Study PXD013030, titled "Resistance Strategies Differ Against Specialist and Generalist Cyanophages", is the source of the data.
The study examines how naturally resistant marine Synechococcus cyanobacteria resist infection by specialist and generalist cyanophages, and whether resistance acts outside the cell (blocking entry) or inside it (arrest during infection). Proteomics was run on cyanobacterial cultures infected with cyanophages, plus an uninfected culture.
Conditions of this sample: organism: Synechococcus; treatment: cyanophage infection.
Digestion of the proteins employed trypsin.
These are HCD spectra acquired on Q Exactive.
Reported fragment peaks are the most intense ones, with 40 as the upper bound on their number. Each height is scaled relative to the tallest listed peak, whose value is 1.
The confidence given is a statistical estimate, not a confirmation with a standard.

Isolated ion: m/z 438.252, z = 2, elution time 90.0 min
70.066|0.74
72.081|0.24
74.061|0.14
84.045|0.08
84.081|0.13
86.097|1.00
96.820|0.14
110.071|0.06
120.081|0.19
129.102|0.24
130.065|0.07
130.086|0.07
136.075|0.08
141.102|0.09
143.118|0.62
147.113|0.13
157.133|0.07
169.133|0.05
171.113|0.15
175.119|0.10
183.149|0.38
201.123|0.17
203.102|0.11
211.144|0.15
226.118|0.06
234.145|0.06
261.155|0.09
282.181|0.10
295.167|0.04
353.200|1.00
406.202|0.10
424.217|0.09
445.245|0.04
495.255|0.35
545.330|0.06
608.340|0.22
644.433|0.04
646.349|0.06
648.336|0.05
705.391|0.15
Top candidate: GLPLAYNK [very strong, 99%]
Mods: none
Elemental formula: C41H66N10O11
Backbone bonds with an ion: 6 of 7
Interpreted peaks: y(1) 147.11, y(2) 261.16, y(3) 424.22, y(4) 495.26, y(5) 608.34, y(6) 705.39, y(6)²⁺ 353.20, b(2) 171.11, y(1)-H2O 129.10, y(1)-NH3 130.09, a(2) 143.12, int LP-CO 183.15, int LP 211.14, int PLA 282.18, int PLAY 445.25, imm(P) 70.07, imm(K-NH3) 84.08, imm(L/I) 86.10, imm(Y) 136.08